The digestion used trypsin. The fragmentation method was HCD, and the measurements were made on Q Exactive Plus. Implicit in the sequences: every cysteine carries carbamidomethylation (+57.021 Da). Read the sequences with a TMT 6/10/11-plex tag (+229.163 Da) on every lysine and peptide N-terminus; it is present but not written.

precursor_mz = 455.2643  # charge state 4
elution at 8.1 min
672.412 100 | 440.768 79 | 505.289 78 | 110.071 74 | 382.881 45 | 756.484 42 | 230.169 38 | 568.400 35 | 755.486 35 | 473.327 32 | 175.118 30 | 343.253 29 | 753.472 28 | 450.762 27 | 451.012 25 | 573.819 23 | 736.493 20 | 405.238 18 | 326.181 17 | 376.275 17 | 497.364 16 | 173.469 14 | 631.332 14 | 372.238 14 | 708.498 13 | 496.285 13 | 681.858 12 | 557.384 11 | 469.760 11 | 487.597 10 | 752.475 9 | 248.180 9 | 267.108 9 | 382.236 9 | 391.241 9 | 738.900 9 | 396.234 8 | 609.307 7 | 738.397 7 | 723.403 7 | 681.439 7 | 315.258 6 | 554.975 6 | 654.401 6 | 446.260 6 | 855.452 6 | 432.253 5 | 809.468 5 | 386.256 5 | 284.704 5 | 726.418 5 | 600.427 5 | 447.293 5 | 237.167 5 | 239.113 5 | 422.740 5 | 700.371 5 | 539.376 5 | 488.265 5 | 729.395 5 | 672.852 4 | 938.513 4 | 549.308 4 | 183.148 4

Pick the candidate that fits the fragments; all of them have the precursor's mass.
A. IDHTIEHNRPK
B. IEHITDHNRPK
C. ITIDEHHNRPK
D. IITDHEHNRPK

Best fit: D

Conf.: secure, 99%
Peaks accounted for:
ion	m/z
b4+	672.412
y5++	440.768
y6++	505.289
imm H	110.071
y7+++	382.881
cleaved tag	230.169
y2+	473.327
b1+	343.253
precursor-H2O++++	450.762
precursor-H2O++++ iso1	451.012
y7++	573.819
b5++	405.238
y1+	376.275
y8++	631.332
y4++	372.238
y6-H2O++	496.285
y9++	681.858
b3+	557.384
b6++	469.760
internal HE	267.108
y10++ iso1	738.900
b5-H2O++	396.234
y10++	738.397
a1+	315.258
b4-H2O+	654.401
y5-NH3++	432.253
b5+	809.468
y2++	237.167
internal HE-CO	239.113
b3-H2O+	539.376
y10-H2O++	729.395
y9-H2O++	672.852
b6+	938.513